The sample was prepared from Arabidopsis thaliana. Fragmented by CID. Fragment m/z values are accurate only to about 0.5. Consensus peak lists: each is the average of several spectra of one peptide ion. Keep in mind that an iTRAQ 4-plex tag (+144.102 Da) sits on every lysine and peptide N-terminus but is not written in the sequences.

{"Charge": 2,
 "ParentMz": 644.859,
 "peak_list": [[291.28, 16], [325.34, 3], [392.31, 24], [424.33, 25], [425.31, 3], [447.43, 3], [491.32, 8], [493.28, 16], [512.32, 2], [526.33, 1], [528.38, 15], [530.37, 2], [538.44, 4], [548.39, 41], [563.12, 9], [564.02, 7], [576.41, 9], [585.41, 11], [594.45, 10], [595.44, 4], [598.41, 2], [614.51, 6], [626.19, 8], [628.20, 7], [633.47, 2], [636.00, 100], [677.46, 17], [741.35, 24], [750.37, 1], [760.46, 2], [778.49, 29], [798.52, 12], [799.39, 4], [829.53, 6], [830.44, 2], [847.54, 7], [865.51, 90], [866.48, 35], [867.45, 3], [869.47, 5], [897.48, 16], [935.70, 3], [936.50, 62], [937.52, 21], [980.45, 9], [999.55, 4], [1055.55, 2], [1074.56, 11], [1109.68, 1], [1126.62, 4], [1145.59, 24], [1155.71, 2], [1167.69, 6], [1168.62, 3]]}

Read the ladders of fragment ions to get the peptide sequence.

The precursor has m/z 644.859 and charge 2+, which gives a neutral mass of 1287.703 Da.

y ions in order from the C-terminus, measured from water plus a proton (19.018):
y1 291.28: +272.26 = K(+144.10)
y2 392.31: +101.03 = T
y3 491.32: +99.01 = V
y4 548.39: +57.07 = G
y5 677.46: +129.07 = E
y6 778.49: +101.03 = T
y7 865.51: +87.02 = S
y8 936.50: +70.99 = A
Gap from the last y ion to MH+: 352.21 = possibly A + H, after taking off the terminal +144.10 (order not shown)

Reading from the N-terminal end, the b series starts at a proton (1.007):
b ion 424.33: +423.32 = a stretch that the mass alone does not identify
b ion 741.35: +317.02 = possibly M + W (order not shown)
b ion 798.52: +57.17 = G
b ion 897.48: +98.96 = V
MH+ minus water minus the last b ion: 373.22 = possibly K(+144.10) + T (order not shown)

What the steps support is [352.21 Da]ASTEGVTK; they leave the rest open.

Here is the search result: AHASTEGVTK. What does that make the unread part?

352.21 Da is [iTRAQ4plex]-AH, whose residues add up to 352.198.
Total: 1287.703 Da calculated, 1287.703 Da from the precursor.

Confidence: 0.99
Fragment annotation:
m/z 291.28: y1
m/z 392.31: y2
m/z 491.32: y3
m/z 548.39: y4
m/z 677.46: y5
m/z 778.49: y6
m/z 865.51: y7
m/z 936.50: y8
m/z 424.33: b3
m/z 741.35: b6
m/z 798.52: b7
m/z 897.48: b8
m/z 530.37: y4-H2O
m/z 760.46: y6-H2O
m/z 847.54: y7-H2O
m/z 1055.55: y9-H2O
m/z 528.38: y9-H2O++
m/z 493.28: b4-H2O
m/z 594.45: b5-H2O
m/z 980.45: b9-H2O
m/z 325.34: a2
m/z 869.47: a8
m/z 636.00: precursor-H2O++
m/z 425.31: b3 13C
m/z 595.44: b5-H2O 13C
m/z 799.39: b7 13C
m/z 866.48: y7 13C
m/z 937.52: y8 13C